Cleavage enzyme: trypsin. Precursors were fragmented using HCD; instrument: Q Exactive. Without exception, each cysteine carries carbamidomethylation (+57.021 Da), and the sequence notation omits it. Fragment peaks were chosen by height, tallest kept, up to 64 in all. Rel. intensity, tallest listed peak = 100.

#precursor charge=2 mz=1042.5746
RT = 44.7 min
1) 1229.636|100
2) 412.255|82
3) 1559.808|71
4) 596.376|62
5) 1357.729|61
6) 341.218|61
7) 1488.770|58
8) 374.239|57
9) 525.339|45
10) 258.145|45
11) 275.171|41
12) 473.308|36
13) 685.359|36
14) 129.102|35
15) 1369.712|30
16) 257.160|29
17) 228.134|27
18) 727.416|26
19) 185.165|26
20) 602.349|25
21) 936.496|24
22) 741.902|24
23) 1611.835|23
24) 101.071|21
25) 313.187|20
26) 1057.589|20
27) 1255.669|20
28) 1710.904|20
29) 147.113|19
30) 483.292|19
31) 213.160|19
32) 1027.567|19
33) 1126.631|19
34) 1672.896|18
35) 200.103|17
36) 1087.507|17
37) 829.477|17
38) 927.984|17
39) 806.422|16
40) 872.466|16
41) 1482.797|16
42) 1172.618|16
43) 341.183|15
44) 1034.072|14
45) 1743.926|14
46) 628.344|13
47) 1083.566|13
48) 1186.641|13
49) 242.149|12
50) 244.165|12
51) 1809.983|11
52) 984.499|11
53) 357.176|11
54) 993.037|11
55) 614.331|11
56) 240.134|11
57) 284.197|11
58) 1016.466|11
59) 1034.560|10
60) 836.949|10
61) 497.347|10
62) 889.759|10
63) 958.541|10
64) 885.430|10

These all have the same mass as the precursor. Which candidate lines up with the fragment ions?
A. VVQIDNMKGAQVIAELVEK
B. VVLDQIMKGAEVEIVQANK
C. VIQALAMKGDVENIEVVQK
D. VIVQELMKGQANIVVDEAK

C
Matches (b and y ions) = 2 for A, 2 for B, 36 for C and 5 for D.

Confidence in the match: 99%
Peak assignments:
147.113,y1
275.171,y2
374.239,y3
473.308,y4
602.349,y5
829.477,y7
1057.589,y9
1172.618,y10
1229.636,y11
1357.729,y12
1488.770,y13
1559.808,y14
1672.896,y15
836.949,y15 2+
1743.926,y16
872.466,y16 2+
936.496,y17 2+
993.037,y18 2+
213.160,b2
341.218,b3
412.255,b4
525.339,b5
596.376,b6
727.416,b7
1027.567,b10
1126.631,b11
1255.669,b12
628.344,b12 2+
1369.712,b13
685.359,b13 2+
1482.797,b14
741.902,b14 2+
1611.835,b15
806.422,b15 2+
1710.904,b16
1809.983,b17
129.102,y1-H2O
257.160,y2-H2O
258.145,y2-NH3
927.984,y17-NH3 2+
185.165,a2
497.347,a5
200.103,QA internal
228.134,NI internal
242.149,IQ internal
313.187,IQA internal
357.176,ENI internal
101.071,immonium Q